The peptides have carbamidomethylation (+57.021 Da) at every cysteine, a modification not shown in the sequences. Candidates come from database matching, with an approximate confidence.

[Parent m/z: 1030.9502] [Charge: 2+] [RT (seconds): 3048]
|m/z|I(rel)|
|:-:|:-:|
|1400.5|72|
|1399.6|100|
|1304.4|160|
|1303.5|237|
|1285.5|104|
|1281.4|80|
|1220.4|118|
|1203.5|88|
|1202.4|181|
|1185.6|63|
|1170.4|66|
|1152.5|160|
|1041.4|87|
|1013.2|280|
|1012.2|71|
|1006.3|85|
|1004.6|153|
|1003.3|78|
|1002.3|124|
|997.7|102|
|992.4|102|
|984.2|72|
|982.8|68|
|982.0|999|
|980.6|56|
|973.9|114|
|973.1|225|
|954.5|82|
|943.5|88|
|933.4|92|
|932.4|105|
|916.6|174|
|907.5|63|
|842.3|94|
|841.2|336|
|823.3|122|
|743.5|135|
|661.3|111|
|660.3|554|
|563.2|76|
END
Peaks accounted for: y5 (563.2), y6 +P (660.3), y7 +T[Phospho] (841.2), y8 +L (954.5), y9 +S (1041.4), y10 +E (1170.4), y12 +TQ (1399.6), y16++ (916.6), y17++ +Q (980.6), b11 (1220.4), y7-H3PO4 (743.5), y7-H2O (823.3), y9-H3PO4 (943.5), y10-H2O (1152.5), y11-NH3 (1281.4), b9-H2O (1002.3), b11-H2O (1202.4), b12-H3PO4 (1303.5), precursor-H3PO4++ (982.0), y6 13C (661.3), y7 13C (842.3), b11-H2O 13C (1203.5), b12-H3PO4 13C (1304.4)
Best hit: TQSESETQESLT[Phospho]PSEVTK
Probability correct: 0.70
Runners-up: TQSESETQESLTPS[Phospho]EVTK - 0.20; TQSESETQESLTPSEVT[Phospho]K - 0.10
The fragments leave the site open.
Source protein: Ankyrin-2 (Ank2, Q8C8R3) | Protein positions: 2322-2339 | Organism: Mus musculus

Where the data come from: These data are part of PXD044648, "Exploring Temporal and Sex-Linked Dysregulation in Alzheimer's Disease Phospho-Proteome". The origin of the sample is Mus musculus. Hippocampus lysed in 2% SDS with protease/phosphatase inhibitors, FASP digestion with LysC/trypsin, C18 desalting, TiO2 phosphopeptide enrichment; 300 ng injected, randomized; NanoAcquity UPLC with Orbitrap Elite LC-MS/MS. The sample: material: hippocampus; time: 9 months of age; extract: TiO2-enriched phosphopeptides. The peptides result from digestion with trypsin. Run on LTQ Orbitrap Elite, fragmented with CID. Fragment tolerance: 0.5 m/z.